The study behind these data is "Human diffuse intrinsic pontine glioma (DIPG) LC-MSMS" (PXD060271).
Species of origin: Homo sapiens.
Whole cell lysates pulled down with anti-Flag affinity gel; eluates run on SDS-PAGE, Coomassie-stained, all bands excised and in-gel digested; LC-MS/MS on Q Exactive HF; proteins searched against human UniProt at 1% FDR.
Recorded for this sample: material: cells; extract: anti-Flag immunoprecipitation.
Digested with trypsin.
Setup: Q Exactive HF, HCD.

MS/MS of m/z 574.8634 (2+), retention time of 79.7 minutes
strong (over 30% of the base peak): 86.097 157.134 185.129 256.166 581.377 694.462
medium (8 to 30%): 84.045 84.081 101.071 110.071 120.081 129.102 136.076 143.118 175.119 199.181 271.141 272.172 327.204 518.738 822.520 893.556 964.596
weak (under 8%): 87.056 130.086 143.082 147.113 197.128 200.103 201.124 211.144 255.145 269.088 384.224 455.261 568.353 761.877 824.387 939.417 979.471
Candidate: ALAAQLPVLPR
Probability correct: 0.99
Other contenders: none close
Modifications: none
Molecular formula: C53H93N15O13
Theoretical neutral mass: 1147.7077 Da
Share of listed intensity explained: 76%
Backbone bonds with an ion: 7 of 10
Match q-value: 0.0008
From protein: Oxaloacetate tautomerase FAHD2A, mitochondrial (FAHD2A, Q96GK7)
Species: Homo sapiens
Observed mass: 1147.712 Da
Order taken from the database: A1-L2, P7-L9
Identified fragments:
ion	m/z
Q-NH3 immonium	84.045
L/I immonium	86.097
Q immonium	101.071
internal-AA	143.082
a(2)	157.134
y(1)	175.119
b(2)	185.129
internal-PV	197.128
internal-AQ	200.103
internal-LP	211.144
y(2)-NH3	255.145
b(3)	256.166
internal-AAQ	271.141
y(2)	272.172
b(4)	327.204
internal-LAAQ	384.224
b(5)	455.261
y(5)	581.377
y(6)	694.462
y(7)	822.520
y(8)	893.556
y(9)	964.596